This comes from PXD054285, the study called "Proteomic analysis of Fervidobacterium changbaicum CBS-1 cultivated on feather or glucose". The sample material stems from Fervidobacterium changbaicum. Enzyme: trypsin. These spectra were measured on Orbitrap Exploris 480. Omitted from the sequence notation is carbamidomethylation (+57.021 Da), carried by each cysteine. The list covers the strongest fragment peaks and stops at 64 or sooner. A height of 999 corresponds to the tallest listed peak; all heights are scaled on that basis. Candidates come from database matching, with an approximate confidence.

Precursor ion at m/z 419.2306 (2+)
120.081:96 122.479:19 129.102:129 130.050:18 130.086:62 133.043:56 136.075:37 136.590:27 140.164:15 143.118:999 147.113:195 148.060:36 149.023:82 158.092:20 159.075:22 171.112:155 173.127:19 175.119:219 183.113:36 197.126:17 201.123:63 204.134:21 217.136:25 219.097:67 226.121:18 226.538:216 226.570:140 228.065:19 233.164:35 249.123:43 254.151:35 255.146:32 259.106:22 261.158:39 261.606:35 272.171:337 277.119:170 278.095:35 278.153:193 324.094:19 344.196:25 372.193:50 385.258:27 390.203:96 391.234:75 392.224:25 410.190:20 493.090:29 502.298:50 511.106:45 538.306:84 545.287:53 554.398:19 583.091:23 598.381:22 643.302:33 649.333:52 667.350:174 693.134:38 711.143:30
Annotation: 147.113 [y1 +K] | 278.153 [y2 +M] | 391.234 [y3 +L] | 538.306 [y4 +F] | 667.350 [y5 +E] | 171.112 [b2 +GI] | 129.102 [y1-H2O] | 130.086 [y1-NH3] | 649.333 [y5-H2O] | 143.118 [a2] | 233.164 [int FL-CO] | 249.123 [int EF-CO] | 259.106 [int EF-H2O] | 261.158 [int FL] | 277.119 [int EF] | 372.193 [int IEF-H2O] | 390.203 [int IEF] | 120.081 [imm. F]
First choice: GIEFLMK (98%)
Error: +0.0 ppm | Intensity explained: 56% | Bond coverage: 5 of 6 | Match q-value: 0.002 | From protein: Dihydrolipoyl dehydrogenase (lpdA, A0ABX5QR84) | Residues whose order the peaks leave open: G1-I2